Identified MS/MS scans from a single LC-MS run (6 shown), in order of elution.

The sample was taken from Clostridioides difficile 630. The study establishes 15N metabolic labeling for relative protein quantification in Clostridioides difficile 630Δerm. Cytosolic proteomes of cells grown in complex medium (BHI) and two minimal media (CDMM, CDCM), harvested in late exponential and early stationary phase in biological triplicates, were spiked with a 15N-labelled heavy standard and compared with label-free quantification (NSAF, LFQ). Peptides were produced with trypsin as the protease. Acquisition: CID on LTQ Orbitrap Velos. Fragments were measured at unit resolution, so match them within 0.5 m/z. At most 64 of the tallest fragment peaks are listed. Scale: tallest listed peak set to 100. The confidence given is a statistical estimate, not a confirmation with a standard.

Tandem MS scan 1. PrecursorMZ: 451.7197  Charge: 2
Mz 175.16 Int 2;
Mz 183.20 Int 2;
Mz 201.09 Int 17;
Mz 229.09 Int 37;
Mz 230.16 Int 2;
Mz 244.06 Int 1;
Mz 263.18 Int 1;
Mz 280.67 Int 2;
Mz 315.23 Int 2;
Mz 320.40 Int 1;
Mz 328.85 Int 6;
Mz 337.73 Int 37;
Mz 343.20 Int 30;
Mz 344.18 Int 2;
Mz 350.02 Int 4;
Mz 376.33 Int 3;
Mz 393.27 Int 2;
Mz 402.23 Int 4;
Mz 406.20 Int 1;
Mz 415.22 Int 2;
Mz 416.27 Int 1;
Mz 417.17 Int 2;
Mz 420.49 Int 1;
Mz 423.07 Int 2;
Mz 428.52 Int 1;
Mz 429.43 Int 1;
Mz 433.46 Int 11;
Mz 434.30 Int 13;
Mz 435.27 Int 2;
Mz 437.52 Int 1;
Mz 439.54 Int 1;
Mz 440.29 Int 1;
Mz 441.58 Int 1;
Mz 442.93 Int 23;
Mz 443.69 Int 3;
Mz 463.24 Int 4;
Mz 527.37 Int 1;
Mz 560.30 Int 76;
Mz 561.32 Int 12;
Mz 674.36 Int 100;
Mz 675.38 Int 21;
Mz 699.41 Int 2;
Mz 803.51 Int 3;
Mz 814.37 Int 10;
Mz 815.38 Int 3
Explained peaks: 175.16 is y1; 201.09 is a2; 229.09 is b2; 280.67 is y5++; 328.85 is y6-H2O++; 337.73 is y6++; 343.20 is b3; 376.33 is y3; 393.27 is y7-H2O++; 402.23 is y7++; 442.93 is parent-H2O++; 463.24 is y4; 560.30 is y5; 561.32 is y5 M+1; 674.36 is y6; 675.38 is y6 M+1; 803.51 is y7
Interpretation: VENPSSNR (prob. 99%)

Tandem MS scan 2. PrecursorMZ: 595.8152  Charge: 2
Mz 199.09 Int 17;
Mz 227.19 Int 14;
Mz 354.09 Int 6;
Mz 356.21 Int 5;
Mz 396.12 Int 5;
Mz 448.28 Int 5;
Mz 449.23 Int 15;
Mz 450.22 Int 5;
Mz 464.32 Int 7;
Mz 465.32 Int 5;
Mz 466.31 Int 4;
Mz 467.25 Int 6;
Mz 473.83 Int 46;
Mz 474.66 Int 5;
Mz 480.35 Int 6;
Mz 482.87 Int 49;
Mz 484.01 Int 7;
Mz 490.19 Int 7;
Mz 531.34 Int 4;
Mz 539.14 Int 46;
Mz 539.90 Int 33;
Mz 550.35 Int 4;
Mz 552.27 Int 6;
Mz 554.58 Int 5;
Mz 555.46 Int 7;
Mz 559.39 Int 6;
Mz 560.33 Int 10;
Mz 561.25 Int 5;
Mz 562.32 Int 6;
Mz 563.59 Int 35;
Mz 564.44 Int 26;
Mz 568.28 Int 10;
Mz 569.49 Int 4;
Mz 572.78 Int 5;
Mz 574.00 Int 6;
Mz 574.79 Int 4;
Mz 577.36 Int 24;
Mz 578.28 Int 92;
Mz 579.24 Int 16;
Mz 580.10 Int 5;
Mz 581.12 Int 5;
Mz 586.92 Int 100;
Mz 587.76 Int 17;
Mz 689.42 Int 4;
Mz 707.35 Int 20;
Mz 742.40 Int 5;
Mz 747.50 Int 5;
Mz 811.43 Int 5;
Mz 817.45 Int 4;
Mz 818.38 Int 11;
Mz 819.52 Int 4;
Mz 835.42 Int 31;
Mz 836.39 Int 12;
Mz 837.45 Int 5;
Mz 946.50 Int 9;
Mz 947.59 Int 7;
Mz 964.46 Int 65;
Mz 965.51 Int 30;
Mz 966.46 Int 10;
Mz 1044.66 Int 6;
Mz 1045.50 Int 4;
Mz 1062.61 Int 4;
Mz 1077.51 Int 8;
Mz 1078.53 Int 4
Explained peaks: 199.09 is a2; 227.19 is b2; 356.21 is b3; 449.23 is y4; 450.22 is y4 M+1; 467.25 is b4-NH3; 473.83 is y8-H2O++; 482.87 is y8++; 539.14 is y9++; 560.33 is y5-H2O; 578.28 is y5; 579.24 is y5 M+1; 586.92 is parent-H2O++; 689.42 is y6-H2O; 707.35 is y6; 742.40 is b6; 811.43 is b7-H2O; 817.45 is y7-H2O; 818.38 is y7-NH3; 819.52 is y7-NH3 M+1; 835.42 is y7; 836.39 is y7 M+1; 946.50 is y8-H2O; 964.46 is y8; 965.51 is y8 M+1; 1044.66 is b9; 1045.50 is b9 M+1; 1077.51 is y9; 1078.53 is y9 M+1
Interpretation: ILEQEESSKK (prob. 99%)

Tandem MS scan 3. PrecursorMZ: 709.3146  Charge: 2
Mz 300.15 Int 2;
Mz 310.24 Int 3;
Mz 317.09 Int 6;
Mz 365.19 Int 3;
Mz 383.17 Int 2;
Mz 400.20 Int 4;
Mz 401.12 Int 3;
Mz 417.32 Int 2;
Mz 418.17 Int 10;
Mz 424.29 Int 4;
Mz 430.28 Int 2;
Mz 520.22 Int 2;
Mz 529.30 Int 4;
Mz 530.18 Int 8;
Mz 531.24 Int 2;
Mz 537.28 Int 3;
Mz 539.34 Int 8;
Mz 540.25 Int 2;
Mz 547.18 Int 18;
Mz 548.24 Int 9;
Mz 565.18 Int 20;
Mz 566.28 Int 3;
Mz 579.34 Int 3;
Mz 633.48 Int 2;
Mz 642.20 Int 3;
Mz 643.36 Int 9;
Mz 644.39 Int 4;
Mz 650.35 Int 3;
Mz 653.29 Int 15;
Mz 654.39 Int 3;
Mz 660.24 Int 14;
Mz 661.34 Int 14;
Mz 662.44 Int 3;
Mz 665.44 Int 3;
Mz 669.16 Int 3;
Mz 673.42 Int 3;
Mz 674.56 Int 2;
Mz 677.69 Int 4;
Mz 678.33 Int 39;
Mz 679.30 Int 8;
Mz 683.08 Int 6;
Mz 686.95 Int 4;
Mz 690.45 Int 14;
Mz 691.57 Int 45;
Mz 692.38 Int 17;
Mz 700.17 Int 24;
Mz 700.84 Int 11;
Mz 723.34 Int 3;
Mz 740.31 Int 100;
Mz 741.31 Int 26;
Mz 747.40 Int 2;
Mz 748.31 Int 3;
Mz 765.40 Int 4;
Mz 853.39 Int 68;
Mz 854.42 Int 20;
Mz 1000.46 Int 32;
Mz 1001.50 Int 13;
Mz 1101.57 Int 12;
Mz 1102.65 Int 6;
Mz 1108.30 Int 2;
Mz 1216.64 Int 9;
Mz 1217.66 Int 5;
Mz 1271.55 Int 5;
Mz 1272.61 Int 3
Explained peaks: 300.15 is b3-NH3; 310.24 is y2; 317.09 is b3; 400.20 is b4-H2O; 418.17 is b4; 424.29 is y3; 537.28 is a5; 539.34 is y4; 540.25 is y4 M+1; 547.18 is b5-H2O; 565.18 is b5; 566.28 is b5 M+1; 650.35 is a6; 653.29 is y5; 654.39 is y5 M+1; 660.24 is b6-H2O; 661.34 is b6-NH3; 662.44 is b6-NH3 M+1; 678.33 is b6; 679.30 is b6 M+1; 700.17 is parent-H2O++; 723.34 is y6-NH3; 740.31 is y6; 741.31 is y6 M+1; 747.40 is b7-H2O; 748.31 is b7-NH3; 765.40 is b7; 853.39 is y7; 854.42 is y7 M+1; 1000.46 is y8; 1001.50 is y8 M+1; 1101.57 is y9; 1102.65 is y9 M+1; 1216.64 is y10; 1217.66 is y10 M+1; 1271.55 is b11; 1272.61 is b11 M+1
Interpretation: SNDTFISNDNYK (prob. 99%)

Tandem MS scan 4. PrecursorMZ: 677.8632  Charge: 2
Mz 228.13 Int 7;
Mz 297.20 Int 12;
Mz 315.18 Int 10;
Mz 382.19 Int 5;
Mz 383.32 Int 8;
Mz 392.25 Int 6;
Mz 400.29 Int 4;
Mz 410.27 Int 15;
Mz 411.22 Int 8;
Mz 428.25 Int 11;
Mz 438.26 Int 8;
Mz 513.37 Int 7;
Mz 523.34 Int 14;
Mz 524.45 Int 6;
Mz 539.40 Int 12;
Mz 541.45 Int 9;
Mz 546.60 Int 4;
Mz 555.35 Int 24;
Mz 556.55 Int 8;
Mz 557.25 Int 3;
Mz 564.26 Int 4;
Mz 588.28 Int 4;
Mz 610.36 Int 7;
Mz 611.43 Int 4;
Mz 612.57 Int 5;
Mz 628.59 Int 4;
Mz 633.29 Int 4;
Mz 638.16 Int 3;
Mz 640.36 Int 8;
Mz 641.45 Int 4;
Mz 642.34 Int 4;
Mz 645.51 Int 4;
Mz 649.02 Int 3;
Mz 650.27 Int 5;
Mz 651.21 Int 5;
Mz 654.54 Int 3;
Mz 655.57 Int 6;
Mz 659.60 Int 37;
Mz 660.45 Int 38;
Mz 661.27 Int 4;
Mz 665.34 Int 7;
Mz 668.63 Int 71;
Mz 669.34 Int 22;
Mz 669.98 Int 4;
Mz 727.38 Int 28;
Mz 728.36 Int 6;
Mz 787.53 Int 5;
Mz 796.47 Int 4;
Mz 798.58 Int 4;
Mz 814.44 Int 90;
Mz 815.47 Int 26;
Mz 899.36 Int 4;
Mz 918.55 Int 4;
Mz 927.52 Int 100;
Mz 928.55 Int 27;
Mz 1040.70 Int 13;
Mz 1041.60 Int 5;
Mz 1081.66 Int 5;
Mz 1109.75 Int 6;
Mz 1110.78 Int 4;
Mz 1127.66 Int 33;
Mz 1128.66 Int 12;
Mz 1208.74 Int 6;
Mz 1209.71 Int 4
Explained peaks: 228.13 is b2; 297.20 is b3-H2O; 315.18 is b3; 400.29 is a4; 410.27 is b4-H2O; 428.25 is b4; 438.26 is y3; 513.37 is a5; 523.34 is b5-H2O; 539.40 is y4; 541.45 is b5; 555.35 is y10-H2O++; 610.36 is b6-H2O; 640.36 is y5; 641.45 is y5 M+1; 668.63 is parent-H2O++; 727.38 is y6; 728.36 is y6 M+1; 796.47 is y7-H2O; 798.58 is b8-H2O; 814.44 is y7; 815.47 is y7 M+1; 927.52 is y8; 928.55 is y8 M+1; 1040.70 is y9; 1041.60 is y9 M+1; 1127.66 is y10; 1128.66 is y10 M+1; 1208.74 is b11; 1209.71 is b11 M+1
Interpretation: LNSIISSTTYQK (prob. 99%)

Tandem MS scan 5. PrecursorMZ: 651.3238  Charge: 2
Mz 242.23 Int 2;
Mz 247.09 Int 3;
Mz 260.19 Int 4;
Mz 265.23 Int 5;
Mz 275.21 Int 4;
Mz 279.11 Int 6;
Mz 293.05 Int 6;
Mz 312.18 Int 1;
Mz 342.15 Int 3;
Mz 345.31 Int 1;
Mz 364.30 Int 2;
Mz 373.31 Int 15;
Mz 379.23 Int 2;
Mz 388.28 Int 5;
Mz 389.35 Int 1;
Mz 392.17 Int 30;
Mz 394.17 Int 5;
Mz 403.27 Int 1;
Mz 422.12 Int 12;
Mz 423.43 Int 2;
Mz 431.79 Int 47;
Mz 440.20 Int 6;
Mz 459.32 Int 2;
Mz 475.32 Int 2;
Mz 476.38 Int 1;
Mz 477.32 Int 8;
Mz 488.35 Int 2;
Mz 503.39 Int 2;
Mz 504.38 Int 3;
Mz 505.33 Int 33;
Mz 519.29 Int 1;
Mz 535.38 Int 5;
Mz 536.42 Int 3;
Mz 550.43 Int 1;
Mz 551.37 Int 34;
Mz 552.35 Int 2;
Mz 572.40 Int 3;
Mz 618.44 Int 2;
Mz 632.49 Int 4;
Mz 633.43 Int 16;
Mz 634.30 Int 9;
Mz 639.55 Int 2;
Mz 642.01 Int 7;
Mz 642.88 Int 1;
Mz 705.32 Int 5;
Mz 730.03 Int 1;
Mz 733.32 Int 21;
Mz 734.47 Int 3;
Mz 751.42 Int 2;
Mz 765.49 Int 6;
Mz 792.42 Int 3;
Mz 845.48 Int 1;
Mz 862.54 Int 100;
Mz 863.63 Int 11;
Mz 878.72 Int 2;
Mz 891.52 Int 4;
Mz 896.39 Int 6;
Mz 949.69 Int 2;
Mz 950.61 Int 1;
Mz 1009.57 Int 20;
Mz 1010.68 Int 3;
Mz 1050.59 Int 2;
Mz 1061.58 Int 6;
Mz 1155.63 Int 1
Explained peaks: 265.23 is a2; 293.05 is b2; 388.28 is y3; 389.35 is y3 M+1; 422.12 is b3-H2O; 431.79 is y7++; 440.20 is b3; 505.33 is y8++; 519.29 is b4-H2O; 551.37 is y4; 552.35 is y4 M+1; 632.49 is y5-H2O; 633.43 is y5-NH3; 733.32 is b6-H2O; 734.47 is b6-H2O M+1; 751.42 is b6; 765.49 is y6; 862.54 is y7; 863.63 is y7 M+1; 896.39 is b7-H2O; 1009.57 is y8; 1010.68 is y8 M+1
Interpretation: EYFPDVYLQK (prob. 99%)

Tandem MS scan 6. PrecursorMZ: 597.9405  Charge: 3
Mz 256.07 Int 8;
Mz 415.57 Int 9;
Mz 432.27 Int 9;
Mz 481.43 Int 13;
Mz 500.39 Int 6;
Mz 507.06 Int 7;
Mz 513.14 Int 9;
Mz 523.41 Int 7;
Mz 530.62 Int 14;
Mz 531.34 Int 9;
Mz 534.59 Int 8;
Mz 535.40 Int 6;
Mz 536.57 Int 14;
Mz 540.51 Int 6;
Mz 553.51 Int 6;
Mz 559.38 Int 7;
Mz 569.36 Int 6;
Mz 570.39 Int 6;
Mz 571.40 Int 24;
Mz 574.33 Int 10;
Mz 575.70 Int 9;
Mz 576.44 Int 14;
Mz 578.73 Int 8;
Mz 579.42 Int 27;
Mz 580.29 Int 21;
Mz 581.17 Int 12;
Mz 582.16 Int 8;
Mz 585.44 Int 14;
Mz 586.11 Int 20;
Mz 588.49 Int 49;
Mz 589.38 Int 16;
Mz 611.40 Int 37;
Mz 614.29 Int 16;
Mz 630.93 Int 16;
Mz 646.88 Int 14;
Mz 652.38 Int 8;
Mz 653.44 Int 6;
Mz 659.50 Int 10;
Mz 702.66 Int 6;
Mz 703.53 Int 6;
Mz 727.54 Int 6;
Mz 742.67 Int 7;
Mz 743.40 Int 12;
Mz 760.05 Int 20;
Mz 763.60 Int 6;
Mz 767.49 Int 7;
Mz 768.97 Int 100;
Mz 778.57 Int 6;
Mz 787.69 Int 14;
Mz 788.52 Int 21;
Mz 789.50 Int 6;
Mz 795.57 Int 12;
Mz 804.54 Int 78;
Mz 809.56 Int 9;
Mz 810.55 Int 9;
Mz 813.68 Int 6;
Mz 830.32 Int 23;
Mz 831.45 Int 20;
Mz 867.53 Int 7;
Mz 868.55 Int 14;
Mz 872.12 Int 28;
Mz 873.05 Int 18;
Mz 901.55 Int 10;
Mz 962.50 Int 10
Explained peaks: 256.07 is b3; 481.43 is y7++; 500.39 is b5; 571.40 is b6; 611.40 is y9++; 614.29 is y4; 646.88 is y10++; 743.40 is y5; 768.97 is y12++; 804.54 is y13++; 809.56 is b14++; 830.32 is y6; 962.50 is b9
Interpretation: AIAPFAPYMSEEM[Oxidation]YR (prob. 99%)